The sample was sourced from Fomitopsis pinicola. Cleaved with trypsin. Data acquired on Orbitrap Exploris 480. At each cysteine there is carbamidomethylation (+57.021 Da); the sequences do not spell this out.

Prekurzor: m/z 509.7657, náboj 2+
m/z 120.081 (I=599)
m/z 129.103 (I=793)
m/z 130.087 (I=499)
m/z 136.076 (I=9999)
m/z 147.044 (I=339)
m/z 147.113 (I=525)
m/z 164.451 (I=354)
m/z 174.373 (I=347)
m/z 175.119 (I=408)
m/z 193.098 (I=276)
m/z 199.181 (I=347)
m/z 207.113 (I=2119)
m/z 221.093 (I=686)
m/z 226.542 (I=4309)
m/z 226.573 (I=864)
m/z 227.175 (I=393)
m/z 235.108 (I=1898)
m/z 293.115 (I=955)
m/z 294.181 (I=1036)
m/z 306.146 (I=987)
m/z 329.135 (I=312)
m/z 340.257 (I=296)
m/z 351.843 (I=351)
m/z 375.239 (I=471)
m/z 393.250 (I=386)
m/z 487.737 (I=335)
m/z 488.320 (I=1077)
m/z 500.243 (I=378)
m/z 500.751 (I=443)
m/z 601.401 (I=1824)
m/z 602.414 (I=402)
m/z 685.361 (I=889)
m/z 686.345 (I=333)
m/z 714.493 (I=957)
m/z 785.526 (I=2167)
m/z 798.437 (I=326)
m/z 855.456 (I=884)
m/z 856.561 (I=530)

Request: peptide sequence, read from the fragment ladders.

The precursor's neutral mass is 1017.517 Da, given m/z 509.7657 and charge 2+.

Stepping through the y ions from the C-terminus, beginning from water plus a proton (19.018):
y1 147.113: +128.095 = K
y2 294.181: +147.068 = F
y3 393.250: +99.069 = V
y5 685.361: +292.111 = a gap that may be E + Y (this step gives no order)
y6 798.437: +113.076 = L/I
y7 855.456: +57.019 = G
What remains between the final y ion and the whole peptide (MH+)? 163.07 = Y

Result: YGL[292.111 Da]VFK, incomplete where a mass is shown. L is written for L/I.

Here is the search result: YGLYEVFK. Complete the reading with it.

- YE: calculated 292.106, observed 292.111
Peptide mass: 1017.517 Da (calculated).

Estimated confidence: 99%
What each peak is:
147.113	y1
294.181	y2
393.250	y3
685.361	y5
798.437	y6
855.456	y7
221.093	b2
129.103	y1-H2O
130.087	y1-NH3
193.098	a2
293.115	internal-YE
120.081	imm. F
136.076	imm. Y
Looks chimeric with: YAALLIISR (2+, m/z 510.32): y1 175.119, b2 235.108, b3 306.146, y3 375.239, y4 488.320, y5 601.401, y6 714.493, y7 785.526, y8 856.561